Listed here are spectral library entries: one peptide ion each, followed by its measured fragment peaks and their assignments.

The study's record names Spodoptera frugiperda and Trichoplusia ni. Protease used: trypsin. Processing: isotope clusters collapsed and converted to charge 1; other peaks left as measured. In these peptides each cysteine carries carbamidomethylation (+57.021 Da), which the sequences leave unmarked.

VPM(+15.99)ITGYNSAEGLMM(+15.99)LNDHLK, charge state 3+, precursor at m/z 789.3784
110.0717;0.87 "immonium H",
120.0811;1.00,
129.1025;0.74 "y1-H2O",
130.0863;0.43 "y1-NH3",
136.0758;0.96 "immonium Y",
143.1181;0.15,
147.1130;0.77 "y1",
153.1015;0.10,
154.0496;0.12,
156.0762;0.11,
159.0766;0.18,
169.1338;0.28 "a2",
171.1134;0.12,
173.0924;0.12,
173.1290;0.20,
175.1193;0.59,
181.0970;0.15,
183.0555;0.22,
183.1125;0.14,
183.1495;0.22,
184.0719;0.13,
185.1652;0.20,
187.0717;0.11,
187.1440;0.20,
191.1176;0.12,
197.1286;0.40 "b2",
199.1803;0.15,
200.1396;0.12,
201.0872;0.15,
201.1237;0.41,
202.0827;0.12,
211.1446;0.12,
215.1392;0.44,
217.0818;0.11,
223.1555;0.15,
228.1347;0.17,
229.1177;0.23,
230.0765;0.22,
233.1310;0.15,
233.1656;0.15,
242.1493;0.11,
243.1339;0.11,
244.0945;0.10,
245.0759;0.19,
245.0983;0.32,
251.1514;0.21,
260.1977;0.19 "y2",
288.1190;0.19 "internal SAE",
294.1810;0.22,
315.1670;0.14,
340.1504;0.18,
343.1606;0.10 "internal LND",
345.1039;0.34,
358.1756;0.21,
367.1347;0.10 "internal NDH",
397.2563;0.27 "y3",
414.2374;0.09,
457.2512;0.13 "b4",
480.2141;0.12,
512.2815;0.13 "y4",
554.3223;0.33,
615.3192;0.15 "b6",
626.3289;0.33 "y5",
679.3170;0.15 "internal PM(+15.99)ITGY",
689.3293;0.15,
739.4139;0.44 "y6",
771.3761;0.11,
774.3864;0.54,
778.3799;0.25 "b7",
807.3820;0.12,
822.3273;0.17,
822.4646;0.20,
823.4473;0.11,
862.3751;0.15,
879.4260;0.12,
886.4406;0.39 "y7",
886.4509;0.09,
889.4547;0.12,
892.4185;0.32 "b8",
921.4570;0.15,
953.4876;0.49 "y8-CH4SO",
961.4422;0.76 "b9-H2O",
979.4567;0.28 "b9",
979.4661;0.15,
980.4634;0.29 "b9 isotope",
990.4991;0.12,
1008.3945;0.27,
1017.4814;0.19 "y8",
1017.4928;0.61,
1043.4557;0.67,
1107.5377;0.14,
1123.5883;0.31 "y10-CH4SO",
1128.5461;0.13,
1156.5436;0.14,
1187.5885;0.32 "y10",
1236.5769;0.17 "b12",
1252.6300;0.13 "y11-CH4SO",
1284.5693;0.10,
1316.6326;0.11 "y11",
1337.6287;0.13
Certainty: high, 90%
Not ruled out: VPM(+15.99)ITGYNSAEGLM(+15.99)MLNDHLK (very low, 10%)

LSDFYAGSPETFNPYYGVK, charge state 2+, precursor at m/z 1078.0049
110.0716;0.07,
120.0810;0.64 "immonium F",
129.1024;0.14 "y1-H2O",
130.0865;0.12 "y1-NH3",
136.0618;0.81,
136.0757;0.39 "immonium Y",
147.1129;0.20 "y1",
159.0767;0.03,
165.1022;0.04,
173.1286;0.07 "a2",
174.0548;0.04,
175.1192;0.14,
183.1132;0.05 "b2-H2O",
185.1287;0.04,
186.0873;0.04,
199.1079;0.04 "internal PE-CO",
201.1235;0.13 "b2",
203.0662;0.04 "internal SD",
204.1371;0.04,
207.1130;0.08 "internal YA-CO",
212.1027;0.04 "internal NP",
216.0981;0.03 "internal AGS",
227.1026;0.11 "internal PE",
233.1286;0.08 "internal PY-CO",
233.1643;0.05,
235.1078;0.26 "internal YA",
243.1331;0.04,
246.1810;0.04 "y2",
261.1227;0.14 "internal PY",
263.1027;0.15 "internal DF",
277.1526;0.06,
283.1447;0.23 "internal FY-CO",
298.1394;0.37 "b3-H2O",
303.2026;0.22 "y3",
310.1394;0.08 "internal PET-H2O",
311.1391;0.24 "internal FY",
316.1503;0.48 "b3",
319.1620;0.07,
328.1490;0.11 "internal PET",
338.1498;0.11,
348.0708;0.18,
350.1342;0.32 "internal SDF",
375.1669;0.06 "internal NPY",
379.1591;0.06 "internal YAGS",
382.1768;0.11 "internal FYA",
418.1979;0.07,
424.1845;0.08 "internal PYY",
426.1634;0.09 "internal DFY",
431.1916;0.05,
434.1941;0.09,
435.2262;0.22 "a4",
463.2183;0.08 "b4",
466.2670;0.27 "y4",
467.1909;0.18,
475.2226;0.06 "internal PETF",
481.2077;0.14 "internal PYYG",
485.2070;0.10,
495.1796;0.06,
513.1998;0.11 "internal SDFY",
526.2307;0.06,
538.2245;0.06,
552.2844;0.08,
553.2697;0.07,
566.2278;0.06,
571.2496;0.05,
572.2369;0.09,
580.2725;0.23,
584.2357;0.09,
589.2615;0.18 "internal PETFN",
598.2890;0.10 "a5",
626.2869;0.04 "b5",
629.3373;0.05 "y5",
649.2947;0.04,
652.2947;0.06,
669.2946;0.04,
676.3010;0.04,
692.3762;0.14,
693.3761;0.14,
694.3969;0.05,
708.3782;0.04,
726.3830;1.00 "y6",
730.3769;0.05,
749.3476;0.19,
787.3406;0.04,
820.3816;0.06,
823.3893;0.05 "y7-NH3",
824.3790;0.03,
840.4241;0.23 "y7",
849.3785;0.04,
987.4953;0.11 "y8",
993.4683;0.03,
1012.4480;0.05 "y18-H2O++",
1064.4937;0.06,
1088.5450;0.15 "y9",
1217.5867;0.04 "y10",
1296.6167;0.10 "y11-H2O",
1314.6371;0.62 "y11",
1401.6648;0.11 "y12",
1458.6857;0.37 "y13",
1529.7317;0.19 "y14"
Certainty: very high, 99%